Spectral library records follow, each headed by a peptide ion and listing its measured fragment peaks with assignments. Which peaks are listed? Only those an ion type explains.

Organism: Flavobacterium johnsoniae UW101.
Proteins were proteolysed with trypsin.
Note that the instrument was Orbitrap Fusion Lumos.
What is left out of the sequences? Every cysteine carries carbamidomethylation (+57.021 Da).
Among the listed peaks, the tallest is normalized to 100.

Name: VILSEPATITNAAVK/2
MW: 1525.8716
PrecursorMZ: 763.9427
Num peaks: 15
185.165 48 a2
213.160 61 b2
326.244 14 b3
395.269 8 b4-H2O
484.284 8 y10-H2O++
493.290 8 y10++
493.788 10 y10++ isotope
603.347 9 y6
716.430 9 y7
817.482 13 y8
888.510 11 y9
985.568 100 y10
1114.611 9 y11
1201.643 28 y12
1314.722 19 y13
Probability correct: 99%

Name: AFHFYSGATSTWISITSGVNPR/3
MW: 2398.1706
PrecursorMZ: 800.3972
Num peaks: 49
159.092 49 imm(W)
173.129 4 internal IS-CO
175.119 4 y1
201.124 4 internal IS
255.146 12 y2-NH3
260.140 2 internal TW-CO
272.173 16 y2
285.135 3 internal FH
288.135 4 internal TW
338.162 3 b3-H2O
356.172 17 b3
369.190 10 y3-NH3
386.215 8 y3
475.247 3 a4
485.284 6 y4
491.726 3 b9++
503.241 11 b4
526.236 2 b10-H2O++
542.305 25 y5
576.761 3 b11-H2O++
629.338 32 y6
638.308 3 a5
666.305 10 b5
669.800 5 b12-H2O++
730.385 68 y7
735.326 4 b6-H2O
753.337 6 b6
792.352 3 b7-H2O
810.359 6 b7
843.469 25 y8
853.399 3 a8
881.395 23 b8
912.490 6 y9-H2O
930.501 100 y9
964.432 8 b9-H2O
982.443 12 b9
1025.575 2 y10-H2O
1043.585 32 y10
1051.464 9 b10-H2O
1069.474 5 b10
1152.511 27 b11-H2O
1170.521 12 b11
1229.663 8 y11
1328.605 2 a12
1329.605 3 a12 isotope
1338.589 6 b12-H2O
1356.598 7 b12
1538.706 4 b14-H2O
1539.712 4 b14-H2O isotope
Probability correct: 99%